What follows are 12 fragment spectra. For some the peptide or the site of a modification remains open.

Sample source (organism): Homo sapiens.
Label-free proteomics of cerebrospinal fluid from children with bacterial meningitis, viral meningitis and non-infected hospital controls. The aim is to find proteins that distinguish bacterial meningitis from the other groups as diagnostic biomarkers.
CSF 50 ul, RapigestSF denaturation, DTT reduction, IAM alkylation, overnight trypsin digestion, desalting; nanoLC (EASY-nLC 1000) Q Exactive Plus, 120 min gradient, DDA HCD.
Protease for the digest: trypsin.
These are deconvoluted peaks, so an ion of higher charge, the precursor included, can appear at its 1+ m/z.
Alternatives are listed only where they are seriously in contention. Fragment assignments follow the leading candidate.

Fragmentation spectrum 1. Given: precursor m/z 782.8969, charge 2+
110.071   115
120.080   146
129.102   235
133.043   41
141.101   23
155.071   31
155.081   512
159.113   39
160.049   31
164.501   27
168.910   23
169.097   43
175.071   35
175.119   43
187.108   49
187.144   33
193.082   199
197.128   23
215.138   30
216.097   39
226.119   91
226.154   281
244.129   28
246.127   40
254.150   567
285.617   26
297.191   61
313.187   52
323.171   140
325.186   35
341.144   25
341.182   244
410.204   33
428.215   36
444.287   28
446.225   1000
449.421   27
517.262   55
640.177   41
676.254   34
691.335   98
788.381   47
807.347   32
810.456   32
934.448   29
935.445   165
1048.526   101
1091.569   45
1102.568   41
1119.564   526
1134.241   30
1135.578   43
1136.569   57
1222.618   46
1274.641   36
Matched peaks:
* 193.082 = y2
* 446.225 = y5
* 517.262 = y6
* 788.381 = b7
* 935.445 = b8
* 1048.526 = b9
* 1119.564 = b10
* 175.071 = y2-H2O
* 428.215 = y5-H2O
* 1091.569 = a10
* 226.119 = internal-APG
* 244.129 = internal-GVS
* 254.150 = internal-PGV
* 325.186 = internal-APGV
* 341.182 = internal-PGVS
* 120.080 = Imm-F
Peptide: KLSENTDFLAPGVSS, strong
Mods: none
Monoisotopic mass: 1563.7781 Da
Observed mass: 1563.779 Da

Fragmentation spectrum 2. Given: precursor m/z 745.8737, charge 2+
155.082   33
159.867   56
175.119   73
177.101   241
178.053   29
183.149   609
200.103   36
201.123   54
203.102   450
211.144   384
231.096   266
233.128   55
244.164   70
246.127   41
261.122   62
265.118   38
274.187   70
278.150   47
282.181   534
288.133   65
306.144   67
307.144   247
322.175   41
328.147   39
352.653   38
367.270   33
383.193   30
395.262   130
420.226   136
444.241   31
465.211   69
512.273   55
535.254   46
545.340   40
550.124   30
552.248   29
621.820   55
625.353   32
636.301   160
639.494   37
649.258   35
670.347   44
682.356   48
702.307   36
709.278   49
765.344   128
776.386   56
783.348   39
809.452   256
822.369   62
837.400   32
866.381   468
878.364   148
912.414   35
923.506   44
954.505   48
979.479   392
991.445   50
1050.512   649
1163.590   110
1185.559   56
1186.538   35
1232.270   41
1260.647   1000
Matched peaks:
* 307.144 = y2
* 420.226 = y3
* 535.254 = y4
* 636.301 = y5
* 765.344 = y6
* 866.381 = y7
* 979.479 = y8
* 1050.512 = y9
* 1163.590 = y10
* 1260.647 = y11
* 231.096 = b2
* 328.147 = b3
* 512.273 = b5
* 625.353 = b6
* 621.820 = y11-H2O(2+)
* 203.102 = a2
* 183.149 = internal-PL-CO
* 211.144 = internal-PL
* 282.181 = internal-PLA
* 395.262 = internal-PLAL
Peptide: TEPLALTETDIC[+57.0215]K, very strong
Mods: carbamidomethylation on C12
Monoisotopic mass: 1489.7334 Da
Observed mass: 1489.733 Da

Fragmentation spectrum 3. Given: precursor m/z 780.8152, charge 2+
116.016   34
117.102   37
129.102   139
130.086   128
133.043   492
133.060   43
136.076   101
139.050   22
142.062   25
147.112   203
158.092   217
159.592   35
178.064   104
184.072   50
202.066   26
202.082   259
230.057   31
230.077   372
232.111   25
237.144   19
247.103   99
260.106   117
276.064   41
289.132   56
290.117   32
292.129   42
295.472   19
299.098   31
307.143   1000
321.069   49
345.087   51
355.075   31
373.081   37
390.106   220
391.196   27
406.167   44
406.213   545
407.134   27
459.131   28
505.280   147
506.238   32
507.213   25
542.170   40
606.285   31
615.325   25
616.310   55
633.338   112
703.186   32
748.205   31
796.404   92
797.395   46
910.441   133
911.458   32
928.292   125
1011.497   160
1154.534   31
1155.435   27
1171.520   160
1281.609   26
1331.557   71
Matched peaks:
* 147.112 = y1
* 307.143 = y2
* 406.213 = y3
* 505.280 = y4
* 633.338 = y5
* 796.404 = y6
* 910.441 = y7
* 1011.497 = y8
* 1171.520 = y9
* 1331.557 = y10
* 230.077 = b2
* 390.106 = b3
* 928.292 = b7
* 1155.435 = b9
* 129.102 = y1-H2O
* 130.086 = y1-NH3
* 289.132 = y2-H2O
* 290.117 = y2-NH3
* 616.310 = y5-NH3
* 748.205 = b6-NH3
* 202.082 = a2
* 232.111 = internal-VC[+57.0215]-CO
* 260.106 = internal-VC[+57.0215]
* 276.064 = internal-DC[+57.0215]
* 292.129 = internal-YQ
* 321.069 = internal-C[+57.0215]C[+57.0215]
* 391.196 = internal-YQV
* 133.043 = Imm-C(cam)
* 136.076 = Imm-Y
Peptide: [+57.0215]-GDC[+57.0215]C[+57.0215]TNYQVVC[+57.0215]K, weak / GD[+57.0215]C[+57.0215]C[+57.0215]TNYQVVC[+57.0215]K, very weak
The peaks do not settle the modification site.
Observed mass: 1559.616 Da

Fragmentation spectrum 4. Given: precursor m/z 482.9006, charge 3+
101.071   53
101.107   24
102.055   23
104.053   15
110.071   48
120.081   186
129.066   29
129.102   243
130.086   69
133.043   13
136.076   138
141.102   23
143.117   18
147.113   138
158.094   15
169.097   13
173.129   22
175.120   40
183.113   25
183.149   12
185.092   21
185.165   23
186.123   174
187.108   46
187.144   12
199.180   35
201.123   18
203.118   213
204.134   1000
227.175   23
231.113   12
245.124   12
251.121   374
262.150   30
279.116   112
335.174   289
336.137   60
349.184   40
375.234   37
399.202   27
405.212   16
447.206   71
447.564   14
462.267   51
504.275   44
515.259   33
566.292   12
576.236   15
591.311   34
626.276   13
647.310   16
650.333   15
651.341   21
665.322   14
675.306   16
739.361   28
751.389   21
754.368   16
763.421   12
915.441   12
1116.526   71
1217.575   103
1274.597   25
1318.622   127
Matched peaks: no assignments
Peptide: none found
Observed mass: 1445.680 Da

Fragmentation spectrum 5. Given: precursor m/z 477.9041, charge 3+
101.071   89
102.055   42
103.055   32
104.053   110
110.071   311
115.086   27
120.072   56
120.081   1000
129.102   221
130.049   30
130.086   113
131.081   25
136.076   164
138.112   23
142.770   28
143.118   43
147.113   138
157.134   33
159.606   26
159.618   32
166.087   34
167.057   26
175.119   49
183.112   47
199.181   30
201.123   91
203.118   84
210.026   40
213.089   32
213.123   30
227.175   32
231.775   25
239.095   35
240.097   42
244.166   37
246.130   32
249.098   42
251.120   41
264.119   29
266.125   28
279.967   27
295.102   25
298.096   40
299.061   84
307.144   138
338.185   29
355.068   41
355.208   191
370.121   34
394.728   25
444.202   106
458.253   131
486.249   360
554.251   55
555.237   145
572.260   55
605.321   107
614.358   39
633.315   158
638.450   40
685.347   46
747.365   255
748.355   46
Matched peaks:
* 147.113 = y1
* 307.144 = y2
* 444.202 = y3
* 572.260 = y4
* 685.347 = y5
* 355.208 = b3
* 486.249 = b4
* 633.315 = b5
* 747.365 = b6
* 129.102 = y1-H2O
* 130.086 = y1-NH3
* 554.251 = y4-H2O
* 555.237 = y4-NH3
* 338.185 = b3-NH3
* 458.253 = a4
* 605.321 = a5
* 266.125 = internal-QH
* 298.096 = internal-HC[+57.0215]
* 101.071 = Imm-Q
* 104.053 = Imm-M
* 110.071 = Imm-H
* 120.081 = Imm-F
Peptide: [+27.9949]-RLGMFNIQHC[+57.0215]K, strong
Mods: formylation on the N-terminus and carbamidomethylation on C10
Monoisotopic mass: 1430.6911 Da
Observed mass: 1430.690 Da

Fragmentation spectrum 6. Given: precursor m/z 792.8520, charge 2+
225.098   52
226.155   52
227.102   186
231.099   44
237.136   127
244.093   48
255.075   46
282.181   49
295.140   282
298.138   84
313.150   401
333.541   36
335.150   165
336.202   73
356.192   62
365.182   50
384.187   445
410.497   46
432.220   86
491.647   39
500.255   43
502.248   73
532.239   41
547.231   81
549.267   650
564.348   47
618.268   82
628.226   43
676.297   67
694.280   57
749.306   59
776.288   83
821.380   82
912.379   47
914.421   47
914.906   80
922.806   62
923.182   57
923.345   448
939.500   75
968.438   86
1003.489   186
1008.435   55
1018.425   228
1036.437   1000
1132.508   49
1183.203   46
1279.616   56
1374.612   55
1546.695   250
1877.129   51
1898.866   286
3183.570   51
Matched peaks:
* 365.182 = y3
* 549.267 = y5
* 225.098 = b2
* 776.288 = b7
* 923.345 = b8
* 1036.437 = b9
* 532.239 = y5-NH3
* 1018.425 = b9-H2O
* 295.140 = internal-PSQ-H2O
* 313.150 = internal-PSQ
* 384.187 = internal-PSQA
Peptide: HSASDDYFIPSQAF, strong
Mods: none
Monoisotopic mass: 1583.6892 Da
Observed mass: 1583.689 Da

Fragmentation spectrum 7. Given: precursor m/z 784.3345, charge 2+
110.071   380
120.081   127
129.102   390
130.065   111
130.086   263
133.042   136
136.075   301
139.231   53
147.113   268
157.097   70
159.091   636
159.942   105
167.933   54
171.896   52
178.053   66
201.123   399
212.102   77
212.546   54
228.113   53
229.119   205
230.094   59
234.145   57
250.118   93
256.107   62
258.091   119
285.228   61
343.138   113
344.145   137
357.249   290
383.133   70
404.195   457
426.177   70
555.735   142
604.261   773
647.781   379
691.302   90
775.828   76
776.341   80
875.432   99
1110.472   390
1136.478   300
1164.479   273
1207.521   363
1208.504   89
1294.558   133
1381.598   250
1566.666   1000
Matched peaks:
* 147.113 = y1
* 404.195 = y3
* 1110.472 = y9
* 555.735 = y9(2+)
* 1207.521 = y10
* 604.261 = y10(2+)
* 1294.558 = y11
* 647.781 = y11(2+)
* 1381.598 = y12
* 691.302 = y12(2+)
* 1164.479 = b10
* 129.102 = y1-H2O
* 130.086 = y1-NH3
* 256.107 = b2-H2O
* 343.138 = b3-H2O
* 1136.478 = a10
* 775.828 = p-NH3(2+)
* 230.094 = internal-PC[+57.0215]-CO
* 258.091 = internal-PC[+57.0215]
* 133.042 = Imm-C(cam)
* 159.091 = Imm-W
Peptide: WSSPPQC[+57.0215]EGLPC[+57.0215]K with a sodium ion in place of a proton (+21.982 Da) (unlocalised), strong
Observed mass: 1566.654 Da

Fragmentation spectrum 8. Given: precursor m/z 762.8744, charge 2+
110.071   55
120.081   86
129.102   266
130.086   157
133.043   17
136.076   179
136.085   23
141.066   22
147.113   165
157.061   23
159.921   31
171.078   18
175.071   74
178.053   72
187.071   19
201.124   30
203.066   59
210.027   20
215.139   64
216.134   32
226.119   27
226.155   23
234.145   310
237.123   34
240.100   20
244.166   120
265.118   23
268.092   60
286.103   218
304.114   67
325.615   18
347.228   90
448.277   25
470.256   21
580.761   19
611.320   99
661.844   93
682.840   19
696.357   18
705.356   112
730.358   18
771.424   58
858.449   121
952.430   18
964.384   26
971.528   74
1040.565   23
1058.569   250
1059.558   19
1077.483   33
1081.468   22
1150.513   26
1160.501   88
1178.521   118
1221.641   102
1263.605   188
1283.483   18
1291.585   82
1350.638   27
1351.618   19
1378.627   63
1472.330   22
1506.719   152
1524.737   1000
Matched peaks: no assignments
Peptide: unidentified
Observed mass: 1523.734 Da

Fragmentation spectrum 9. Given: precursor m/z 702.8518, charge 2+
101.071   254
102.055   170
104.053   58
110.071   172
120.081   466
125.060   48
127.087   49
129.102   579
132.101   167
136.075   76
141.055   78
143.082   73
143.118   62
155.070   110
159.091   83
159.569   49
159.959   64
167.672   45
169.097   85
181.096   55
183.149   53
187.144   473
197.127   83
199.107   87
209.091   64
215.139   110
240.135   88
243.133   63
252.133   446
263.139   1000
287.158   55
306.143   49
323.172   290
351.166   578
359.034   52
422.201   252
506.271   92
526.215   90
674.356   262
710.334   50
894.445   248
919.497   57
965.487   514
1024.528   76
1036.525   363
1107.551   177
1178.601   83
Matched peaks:
* 132.101 = y1
* 526.215 = y5
* 894.445 = y9
* 965.487 = y10
* 1036.525 = y11
* 1107.551 = y12
* 1178.601 = y13
* 243.133 = y2-H2O
* 209.091 = b2-H2O
* 351.166 = b4-H2O
* 422.201 = b5-H2O
* 102.055 = a1
* 199.107 = a2
* 240.135 = internal-PAA
Peptide: EPAAAAAALLGGEEI and a sodium ion in place of a proton (+21.982 Da), position not fixed by the fragments, strong
Observed mass: 1403.689 Da

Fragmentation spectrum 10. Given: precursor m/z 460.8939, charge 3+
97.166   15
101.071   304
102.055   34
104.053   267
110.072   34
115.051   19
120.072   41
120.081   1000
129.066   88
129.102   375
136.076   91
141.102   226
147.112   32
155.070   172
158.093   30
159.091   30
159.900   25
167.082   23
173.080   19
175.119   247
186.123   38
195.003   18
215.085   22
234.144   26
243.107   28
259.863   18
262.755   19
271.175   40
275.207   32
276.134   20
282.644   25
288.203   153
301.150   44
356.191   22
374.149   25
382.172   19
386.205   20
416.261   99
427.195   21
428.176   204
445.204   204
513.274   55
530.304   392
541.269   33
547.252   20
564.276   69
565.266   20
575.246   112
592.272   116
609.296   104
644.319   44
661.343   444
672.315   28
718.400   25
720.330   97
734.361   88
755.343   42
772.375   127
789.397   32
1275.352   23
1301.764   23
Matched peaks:
* 175.119 = y1
* 288.203 = y2
* 416.261 = y3
* 530.304 = y4
* 661.343 = y5
* 789.397 = y6
* 186.123 = b1
* 301.150 = b2
* 445.204 = b4
* 592.272 = b5
* 720.330 = b6
* 158.093 = y1-NH3
* 271.175 = y2-NH3
* 513.274 = y4-NH3
* 644.319 = y5-NH3
* 772.375 = y6-NH3
* 427.195 = b4-H2O
* 428.176 = b4-NH3
* 575.246 = b5-NH3
* 564.276 = a5
* 243.107 = internal-NQ
* 276.134 = internal-FQ
* 356.191 = internal-NQL
* 374.149 = internal-QMN
* 101.071 = Imm-Q
* 104.053 = Imm-M
* 120.081 = Imm-F
Peptide: [+57.0215]-KDSGFQMNQLR, moderate / KD[+57.0215]SGFQMNQLR, very weak
The peaks do not settle the modification site.
Observed mass: 1379.660 Da

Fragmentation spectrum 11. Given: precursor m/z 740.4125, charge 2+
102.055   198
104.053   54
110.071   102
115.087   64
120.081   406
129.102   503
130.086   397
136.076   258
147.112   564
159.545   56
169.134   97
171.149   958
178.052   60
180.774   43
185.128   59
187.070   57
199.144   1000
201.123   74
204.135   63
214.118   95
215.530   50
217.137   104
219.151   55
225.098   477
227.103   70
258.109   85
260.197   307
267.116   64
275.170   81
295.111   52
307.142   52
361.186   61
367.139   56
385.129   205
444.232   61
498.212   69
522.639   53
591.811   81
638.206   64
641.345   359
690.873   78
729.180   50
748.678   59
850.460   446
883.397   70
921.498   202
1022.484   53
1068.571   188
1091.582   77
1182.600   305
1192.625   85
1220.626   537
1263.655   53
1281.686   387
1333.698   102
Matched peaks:
* 147.112 = y1
* 260.197 = y2
* 850.460 = y7
* 921.498 = y8
* 1068.571 = y9
* 1182.600 = y10
* 591.811 = y10(2+)
* 1281.686 = y11
* 641.345 = y11(2+)
* 690.873 = y12(2+)
* 199.144 = b2
* 1220.626 = b11
* 1333.698 = b12
* 129.102 = y1-H2O
* 130.086 = y1-NH3
* 1263.655 = y11-H2O
* 171.149 = a2
* 1192.625 = a11
* 214.118 = internal-VN
* 361.186 = internal-VNF
* 120.081 = Imm-F
Peptide: VVVNFAPTIQEIK with a sodium ion in place of a proton (+21.982 Da) (unlocalised), strong
Observed mass: 1478.810 Da

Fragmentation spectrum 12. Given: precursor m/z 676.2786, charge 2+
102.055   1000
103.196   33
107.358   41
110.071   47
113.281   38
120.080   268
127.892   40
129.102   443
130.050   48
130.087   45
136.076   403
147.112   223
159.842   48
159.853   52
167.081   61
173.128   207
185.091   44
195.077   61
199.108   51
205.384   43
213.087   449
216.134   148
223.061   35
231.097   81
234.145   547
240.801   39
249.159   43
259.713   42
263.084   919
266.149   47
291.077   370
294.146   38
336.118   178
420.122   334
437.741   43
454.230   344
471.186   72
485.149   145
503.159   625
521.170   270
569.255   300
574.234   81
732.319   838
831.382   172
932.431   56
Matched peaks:
* 147.112 = y1
* 234.145 = y2
* 454.230 = y4
* 569.255 = y5
* 732.319 = y6
* 831.382 = y7
* 932.431 = y8
* 291.077 = b2
* 420.122 = b3
* 521.170 = b4
* 129.102 = y1-H2O
* 130.087 = y1-NH3
* 216.134 = y2-H2O
* 503.159 = b4-H2O
* 263.084 = a2
* 213.087 = internal-ET-H2O
* 231.097 = internal-ET
* 336.118 = internal-YDG
* 102.055 = Imm-E
* 120.080 = Imm-F
* 136.076 = Imm-Y
Peptide: C[+39.9949]FETVYDGYSK, moderate
Observed mass: 1350.543 Da